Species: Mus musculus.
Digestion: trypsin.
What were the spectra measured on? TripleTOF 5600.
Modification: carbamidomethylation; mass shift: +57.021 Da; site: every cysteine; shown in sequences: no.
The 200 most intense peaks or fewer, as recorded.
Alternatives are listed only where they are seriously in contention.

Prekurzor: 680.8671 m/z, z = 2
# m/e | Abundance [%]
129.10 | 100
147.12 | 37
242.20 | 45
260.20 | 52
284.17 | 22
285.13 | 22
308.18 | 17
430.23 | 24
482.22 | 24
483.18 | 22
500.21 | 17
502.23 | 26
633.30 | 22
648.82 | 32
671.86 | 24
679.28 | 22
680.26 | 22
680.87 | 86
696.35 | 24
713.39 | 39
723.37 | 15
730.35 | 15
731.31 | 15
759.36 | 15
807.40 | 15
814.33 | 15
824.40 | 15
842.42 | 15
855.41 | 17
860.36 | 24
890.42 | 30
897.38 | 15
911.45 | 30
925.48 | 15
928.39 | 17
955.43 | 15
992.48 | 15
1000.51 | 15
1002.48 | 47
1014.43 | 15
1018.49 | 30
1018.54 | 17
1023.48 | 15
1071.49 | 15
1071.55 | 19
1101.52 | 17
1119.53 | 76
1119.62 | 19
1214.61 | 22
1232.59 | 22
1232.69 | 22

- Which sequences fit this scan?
  KLTQNQECVLK
Estimated probability: 99%

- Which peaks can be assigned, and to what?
  260.20 is y2, 502.23 is internal ECVL, 671.86 is precursor-18^2, 696.35 is b6-17, 713.39 is b6, 759.36 is y6-17, 842.42 is b7, 890.42 is y7, 1018.49 is y8, 1101.52 is b9, 1119.53 is y9, 1214.61 is b10

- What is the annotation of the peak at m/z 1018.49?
  The ion observed at m/z 1018.49 is y8. It represents the last 8 residues (QNQECVLK), charge 1+.